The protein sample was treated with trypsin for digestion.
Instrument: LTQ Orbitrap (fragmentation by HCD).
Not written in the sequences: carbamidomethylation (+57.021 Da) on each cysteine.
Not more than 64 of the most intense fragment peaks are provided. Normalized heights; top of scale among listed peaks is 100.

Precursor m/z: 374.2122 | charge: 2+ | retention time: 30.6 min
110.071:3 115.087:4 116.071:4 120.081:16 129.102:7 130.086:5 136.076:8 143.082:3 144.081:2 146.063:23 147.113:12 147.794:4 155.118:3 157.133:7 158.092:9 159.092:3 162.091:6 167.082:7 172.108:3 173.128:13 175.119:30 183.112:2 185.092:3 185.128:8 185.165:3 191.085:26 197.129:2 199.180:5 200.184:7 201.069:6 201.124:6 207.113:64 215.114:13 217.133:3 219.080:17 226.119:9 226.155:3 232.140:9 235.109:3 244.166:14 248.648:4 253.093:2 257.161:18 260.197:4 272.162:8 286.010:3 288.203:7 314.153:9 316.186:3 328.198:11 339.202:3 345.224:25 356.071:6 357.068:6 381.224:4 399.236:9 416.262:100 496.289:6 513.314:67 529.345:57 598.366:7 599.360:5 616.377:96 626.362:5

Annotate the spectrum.
y1 at 175.119, y2 at 232.140, y3 at 345.224, y4 at 416.262, y5 at 529.345, y6 at 616.377, b2 at 219.080, y1-NH3 at 158.092, y2-NH3 at 215.114, y3-NH3 at 328.198, y4-NH3 at 399.236, y6-H2O at 598.366, b2-H2O at 201.069, b3-H2O at 314.153, a2 at 191.085, internal-IA-CO at 157.133, internal-SI-CO at 173.128, internal-SI-H2O at 183.112, internal-IA at 185.128, internal-SI at 201.124, internal-SIA at 272.162

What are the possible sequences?
MSIALGR
Certainty: almost certain